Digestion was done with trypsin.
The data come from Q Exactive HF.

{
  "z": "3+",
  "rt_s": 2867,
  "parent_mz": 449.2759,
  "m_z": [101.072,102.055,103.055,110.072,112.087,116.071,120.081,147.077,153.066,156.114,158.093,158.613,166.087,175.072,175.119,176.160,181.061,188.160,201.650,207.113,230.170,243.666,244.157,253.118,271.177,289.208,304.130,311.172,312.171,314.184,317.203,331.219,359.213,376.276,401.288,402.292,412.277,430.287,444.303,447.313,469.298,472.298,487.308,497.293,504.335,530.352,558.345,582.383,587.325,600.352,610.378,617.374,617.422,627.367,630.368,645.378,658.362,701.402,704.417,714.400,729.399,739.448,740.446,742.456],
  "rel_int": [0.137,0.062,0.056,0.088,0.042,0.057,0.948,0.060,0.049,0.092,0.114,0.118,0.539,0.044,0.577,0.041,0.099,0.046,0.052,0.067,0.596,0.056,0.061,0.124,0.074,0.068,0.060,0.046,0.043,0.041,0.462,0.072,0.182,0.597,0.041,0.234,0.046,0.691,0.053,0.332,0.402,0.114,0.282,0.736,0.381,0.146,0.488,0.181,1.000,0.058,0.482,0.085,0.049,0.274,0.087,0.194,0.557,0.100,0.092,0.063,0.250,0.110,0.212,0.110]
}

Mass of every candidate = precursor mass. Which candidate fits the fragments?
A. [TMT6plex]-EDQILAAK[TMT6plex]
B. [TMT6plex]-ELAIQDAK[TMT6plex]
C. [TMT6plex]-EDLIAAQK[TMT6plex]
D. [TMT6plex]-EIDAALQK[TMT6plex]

D. In terms of matched b and y ions, the counts are 3 for A, 4 for B, 4 for C and 8 for D.

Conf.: 99%
Fragment ions:
376.276: y1
504.335: y2
617.422: y3
359.213: b1
472.298: b2
587.325: b3
658.362: b4
729.399: b5
487.308: y2-NH3
244.157: y2-NH3 2+
331.219: a1
444.303: a2
630.368: a4
701.402: a5
101.072: immonium Q
102.055: immonium E
230.170: cleaved tag